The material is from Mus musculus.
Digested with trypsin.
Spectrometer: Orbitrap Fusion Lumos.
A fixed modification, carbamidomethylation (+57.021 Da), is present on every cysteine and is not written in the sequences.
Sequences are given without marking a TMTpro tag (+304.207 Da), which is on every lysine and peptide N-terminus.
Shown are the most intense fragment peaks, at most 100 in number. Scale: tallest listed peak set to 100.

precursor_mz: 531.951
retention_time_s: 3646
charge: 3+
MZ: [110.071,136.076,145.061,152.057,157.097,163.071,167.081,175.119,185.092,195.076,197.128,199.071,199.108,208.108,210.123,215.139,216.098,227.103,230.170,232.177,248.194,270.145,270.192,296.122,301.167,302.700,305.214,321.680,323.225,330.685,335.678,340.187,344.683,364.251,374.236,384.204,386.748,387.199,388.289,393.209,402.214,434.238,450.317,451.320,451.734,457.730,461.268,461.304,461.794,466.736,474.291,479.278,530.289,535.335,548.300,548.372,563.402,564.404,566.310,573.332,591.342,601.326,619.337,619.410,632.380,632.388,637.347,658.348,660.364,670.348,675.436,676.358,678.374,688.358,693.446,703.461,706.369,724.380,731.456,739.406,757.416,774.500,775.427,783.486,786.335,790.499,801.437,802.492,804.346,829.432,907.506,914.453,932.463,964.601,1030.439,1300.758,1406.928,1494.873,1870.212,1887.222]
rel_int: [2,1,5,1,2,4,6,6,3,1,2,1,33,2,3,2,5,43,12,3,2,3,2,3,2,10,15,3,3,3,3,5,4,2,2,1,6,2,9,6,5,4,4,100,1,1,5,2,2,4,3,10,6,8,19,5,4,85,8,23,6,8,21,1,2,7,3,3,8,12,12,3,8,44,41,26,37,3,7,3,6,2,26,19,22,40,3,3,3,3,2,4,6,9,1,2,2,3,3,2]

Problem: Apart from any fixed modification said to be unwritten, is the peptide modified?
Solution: Yes, the peptide has phosphorylation on S5.

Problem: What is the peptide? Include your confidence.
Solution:
- SSSAS(+79.97)PELK, near certain, 98%

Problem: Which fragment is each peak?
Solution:
mz,ion
451.320,y1+
564.404,y2+
227.103,PE internal
693.446,y3+
790.499,y4+
706.369,b5-H3PO4+
199.108,PE-CO internal
786.335,b5-H2O+
619.337,b4-H2O+
548.300,b3-H2O+
305.214,cleaved tag
675.436,y3-H2O+
479.278,b2+
566.310,b3+
386.748,y4-H2O++
932.463,b7-H3PO4+
461.268,b2-H2O+
340.187,PEL internal
804.346,b5+
637.347,b4+
364.251,a1+
1030.439,b7+

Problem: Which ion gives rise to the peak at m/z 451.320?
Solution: Ion y1+ is the peak at m/z 451.320: the last residue (K), charge 1+.

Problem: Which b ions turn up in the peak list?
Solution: b2, b3, b4, b5 and b7.

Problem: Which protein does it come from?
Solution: Serine/arginine repetitive matrix protein 2 (Srrm2, Q8BTI8), residues 1376 to 1384.